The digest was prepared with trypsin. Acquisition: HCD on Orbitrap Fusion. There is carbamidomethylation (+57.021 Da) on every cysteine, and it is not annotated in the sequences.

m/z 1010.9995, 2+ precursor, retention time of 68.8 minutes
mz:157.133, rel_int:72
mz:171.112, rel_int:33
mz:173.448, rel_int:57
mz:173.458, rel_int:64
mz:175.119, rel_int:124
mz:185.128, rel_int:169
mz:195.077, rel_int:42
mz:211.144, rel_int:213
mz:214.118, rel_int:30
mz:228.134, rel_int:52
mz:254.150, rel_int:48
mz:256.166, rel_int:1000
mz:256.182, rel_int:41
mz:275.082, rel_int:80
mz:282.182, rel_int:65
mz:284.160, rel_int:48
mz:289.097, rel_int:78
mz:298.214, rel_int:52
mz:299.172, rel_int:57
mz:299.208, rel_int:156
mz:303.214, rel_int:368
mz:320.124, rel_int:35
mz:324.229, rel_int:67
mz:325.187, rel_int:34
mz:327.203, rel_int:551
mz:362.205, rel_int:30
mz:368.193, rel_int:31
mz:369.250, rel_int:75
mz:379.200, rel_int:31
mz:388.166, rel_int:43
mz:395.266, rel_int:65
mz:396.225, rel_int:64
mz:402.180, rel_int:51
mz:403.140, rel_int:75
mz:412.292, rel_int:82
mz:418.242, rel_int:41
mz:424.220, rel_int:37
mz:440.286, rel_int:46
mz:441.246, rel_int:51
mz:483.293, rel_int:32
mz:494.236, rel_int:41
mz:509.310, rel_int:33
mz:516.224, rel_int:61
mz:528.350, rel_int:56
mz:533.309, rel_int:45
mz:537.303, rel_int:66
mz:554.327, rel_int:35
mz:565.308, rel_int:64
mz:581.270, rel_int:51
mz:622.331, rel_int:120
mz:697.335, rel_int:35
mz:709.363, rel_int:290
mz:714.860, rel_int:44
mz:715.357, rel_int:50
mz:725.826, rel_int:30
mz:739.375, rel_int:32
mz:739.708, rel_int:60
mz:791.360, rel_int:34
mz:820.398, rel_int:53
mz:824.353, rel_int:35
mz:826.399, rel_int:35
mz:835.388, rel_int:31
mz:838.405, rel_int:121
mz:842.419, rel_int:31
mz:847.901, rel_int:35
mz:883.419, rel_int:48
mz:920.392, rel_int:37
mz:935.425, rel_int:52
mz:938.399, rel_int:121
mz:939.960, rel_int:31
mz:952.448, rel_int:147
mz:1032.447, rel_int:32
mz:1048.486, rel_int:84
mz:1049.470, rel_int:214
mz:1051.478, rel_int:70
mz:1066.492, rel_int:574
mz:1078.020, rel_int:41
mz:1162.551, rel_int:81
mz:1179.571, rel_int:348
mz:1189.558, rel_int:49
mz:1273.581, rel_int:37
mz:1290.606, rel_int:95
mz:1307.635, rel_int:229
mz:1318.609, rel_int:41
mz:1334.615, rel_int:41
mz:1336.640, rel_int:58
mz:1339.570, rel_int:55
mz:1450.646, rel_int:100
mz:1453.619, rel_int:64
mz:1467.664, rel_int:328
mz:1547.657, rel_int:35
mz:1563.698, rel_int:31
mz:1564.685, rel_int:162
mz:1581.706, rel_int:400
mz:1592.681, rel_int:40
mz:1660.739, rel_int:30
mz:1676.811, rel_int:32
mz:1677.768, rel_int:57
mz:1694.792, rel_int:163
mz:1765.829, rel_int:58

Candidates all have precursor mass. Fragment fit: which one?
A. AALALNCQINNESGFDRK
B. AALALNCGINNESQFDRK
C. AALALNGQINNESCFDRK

Chosen: A (AALALNCQINNESGFDRK).

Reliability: firm, 99%
Interpreted peaks: AL-CO internal 157.133, AL internal 185.128, LN internal 228.134, b3 256.166, NC internal 275.082, CQ internal 289.097, LAL internal 298.214, ALN internal 299.172, a4 299.208, y2 303.214, GFD internal 320.124, b4 327.203, ALAL internal 369.250, LNC internal 388.166, CQI internal 402.180, NCQ internal 403.140, a5 412.292, y3 418.242, b5 440.286, LNCQ internal 516.224, b6-NH3 537.303, b6 554.327, y4 565.308, y5 622.331, b7-NH3 697.335, y6 709.363, y12-NH3^2+ 725.826, y13^2+ 791.360, y7-H2O 820.398, y7 838.405, b8 842.419, y14^2+ 847.901, y15^2+ 883.419, y8-NH3 935.425, y16^2+ 939.960, y8 952.448, y9-H2O 1048.486, y9-NH3 1049.470, y9 1066.492, y10-NH3 1162.551, y10 1179.571, y11-NH3 1290.606, y11 1307.635, y12-NH3 1450.646, y12 1467.664, y13-H2O 1563.698, y13-NH3 1564.685, y13 1581.706, y14-NH3 1677.768, y14 1694.792, y15 1765.829